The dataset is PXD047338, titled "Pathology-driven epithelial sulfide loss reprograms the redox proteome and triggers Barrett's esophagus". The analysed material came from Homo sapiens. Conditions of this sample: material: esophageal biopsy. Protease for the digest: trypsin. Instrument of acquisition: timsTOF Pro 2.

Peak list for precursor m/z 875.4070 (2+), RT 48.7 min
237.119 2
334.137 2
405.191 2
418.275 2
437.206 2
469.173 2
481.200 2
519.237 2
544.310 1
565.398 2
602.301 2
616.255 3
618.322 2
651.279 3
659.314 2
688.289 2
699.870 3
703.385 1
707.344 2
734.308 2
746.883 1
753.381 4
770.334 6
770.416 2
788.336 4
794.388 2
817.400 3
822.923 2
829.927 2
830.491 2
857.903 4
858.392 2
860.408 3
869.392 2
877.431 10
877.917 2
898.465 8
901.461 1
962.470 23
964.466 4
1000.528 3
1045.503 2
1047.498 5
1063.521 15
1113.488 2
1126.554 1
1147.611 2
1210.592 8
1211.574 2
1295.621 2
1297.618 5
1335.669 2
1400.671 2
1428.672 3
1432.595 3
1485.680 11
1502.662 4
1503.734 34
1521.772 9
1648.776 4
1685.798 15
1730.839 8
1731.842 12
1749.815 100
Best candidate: TYSTSFTPM[Oxidation]YHAVTK
Estimated confidence: 0.99
Competing matches: -
Modifications: oxidation on M9 | Molecular formula: C79H116N18O25S | Calculated mass: 1748.8080 Da | Error: -4.9 ppm | Backbone bonds with an ion: 7 of 14 | From protein: Glutathione reductase, mitochondrial (GSR, P00390) | Residues: 442-456 | Species: Homo sapiens | Observed mass: 1748.799 Da | Order taken from the database: S3-T4, P8-V13, T14-K15
Annotation: 237.119 a2, 334.137 b3-18, 616.255 internal PM[Oxidation]YHA, 770.334 b7-18, 788.336 b7, 962.470 y8, 1045.503 y9-18, 1063.521 y9, 1210.592 y10, 1297.618 y11, 1485.680 y13, 1502.662 b13, 1648.776 y14, 1749.815 precursor